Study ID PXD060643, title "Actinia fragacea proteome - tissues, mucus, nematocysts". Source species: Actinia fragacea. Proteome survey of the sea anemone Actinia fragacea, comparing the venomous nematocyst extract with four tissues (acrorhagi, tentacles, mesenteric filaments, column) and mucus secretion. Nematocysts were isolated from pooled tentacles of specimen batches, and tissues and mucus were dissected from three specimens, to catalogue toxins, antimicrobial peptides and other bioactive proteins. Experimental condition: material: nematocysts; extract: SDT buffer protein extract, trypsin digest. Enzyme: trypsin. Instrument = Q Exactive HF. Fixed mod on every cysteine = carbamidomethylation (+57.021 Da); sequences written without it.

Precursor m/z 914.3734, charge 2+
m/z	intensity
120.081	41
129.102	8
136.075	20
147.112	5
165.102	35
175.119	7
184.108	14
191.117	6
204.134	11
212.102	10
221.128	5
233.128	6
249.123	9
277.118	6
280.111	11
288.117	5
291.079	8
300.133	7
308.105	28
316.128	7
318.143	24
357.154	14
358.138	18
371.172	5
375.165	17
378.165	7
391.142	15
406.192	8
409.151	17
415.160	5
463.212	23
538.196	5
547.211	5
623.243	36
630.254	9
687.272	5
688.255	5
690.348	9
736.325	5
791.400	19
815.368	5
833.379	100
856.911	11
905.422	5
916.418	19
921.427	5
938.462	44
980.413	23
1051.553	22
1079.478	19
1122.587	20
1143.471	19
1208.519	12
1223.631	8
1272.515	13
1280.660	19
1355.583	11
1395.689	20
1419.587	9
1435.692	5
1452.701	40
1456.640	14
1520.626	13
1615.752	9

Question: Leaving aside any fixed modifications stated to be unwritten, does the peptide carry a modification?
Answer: Modified: yes (oxidation on M7).

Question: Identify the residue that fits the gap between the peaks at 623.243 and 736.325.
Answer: The distance between the peaks is 113.082, which fits the residue mass of leucine or isoleucine (L/I), 113.084.

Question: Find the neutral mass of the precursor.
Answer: With 1.00728 as the proton mass, (m/z − 1.00728) × 2 = 1826.732 Da.

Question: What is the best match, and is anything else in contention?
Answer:
- FCTFEYM(ox)PICGSDGK: 0.99

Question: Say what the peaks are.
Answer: 833.379 y8 | 120.081 F immonium | 623.243 y6 | 308.105 b2 | 980.413 y9 | 463.212 y5 | 136.075 Y immonium | 1143.471 y10 | 916.418 y9-CH4SO | 1079.478 y10-CH4SO | 409.151 b3 | 391.142 b3-H2O | 1456.640 y13-CH4SO | 1272.515 y11 | 1520.626 y13 | 1208.519 y11-CH4SO | 1355.583 y12-CH4SO | 280.111 a2 | 204.134 y2 | 630.254 int PICGSD | 249.123 int TF | 1419.587 y12 | 406.192 y4 | 129.102 y1-H2O | 378.165 int TFE | 277.118 int FE | 147.112 y1 | 538.196 int CTFE | 815.368 y8-H2O | 371.172 int PIC | 221.128 int TF-CO | 736.325 y7

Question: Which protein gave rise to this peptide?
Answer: Neurogenic locus notch homolog protein 1-like isoform X1 (LOC116305499, A0A6P8IW82, Actinia tenebrosa), residues 1240 to 1254.

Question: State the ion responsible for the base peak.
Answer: Peak m/z 833.379 -> y8: the last 8 residues (PICGSDGK), charge 1+.

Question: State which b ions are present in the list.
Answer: b2 and b3.

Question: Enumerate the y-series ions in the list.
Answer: y1, y2, y4, y5, y6, y7, y8, y9, y10, y11, y12 and y13.